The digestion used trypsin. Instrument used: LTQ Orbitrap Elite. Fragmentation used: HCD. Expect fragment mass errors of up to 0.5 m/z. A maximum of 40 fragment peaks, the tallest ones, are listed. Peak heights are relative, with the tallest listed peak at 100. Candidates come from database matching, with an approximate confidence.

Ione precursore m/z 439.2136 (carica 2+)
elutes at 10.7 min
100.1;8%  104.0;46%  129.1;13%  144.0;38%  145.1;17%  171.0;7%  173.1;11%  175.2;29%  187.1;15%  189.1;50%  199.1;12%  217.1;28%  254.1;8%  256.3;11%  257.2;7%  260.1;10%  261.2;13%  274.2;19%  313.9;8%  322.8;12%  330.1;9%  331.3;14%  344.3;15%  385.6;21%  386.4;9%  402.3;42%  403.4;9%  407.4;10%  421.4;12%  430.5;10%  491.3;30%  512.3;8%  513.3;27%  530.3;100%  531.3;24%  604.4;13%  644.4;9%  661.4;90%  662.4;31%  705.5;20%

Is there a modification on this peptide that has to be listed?
No, none.

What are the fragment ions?
- y1, 175.2
- y2, 274.2
- y3, 402.3
- y4, 530.3
- y5, 661.4
- y5²⁺, 331.3
- b2, 217.1
- b5, 604.4
- y4-NH3, 513.3
- y5-NH3, 644.4
- b2-H2O, 199.1
- b3-H2O, 330.1
- a2, 189.1
- p-H2O²⁺, 430.5
- M immonium, 104.0
- y3 13C, 403.4
- y4 13C, 531.3
- y5 13C, 662.4

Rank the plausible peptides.
DTMQQVR
How sure: very high, 99%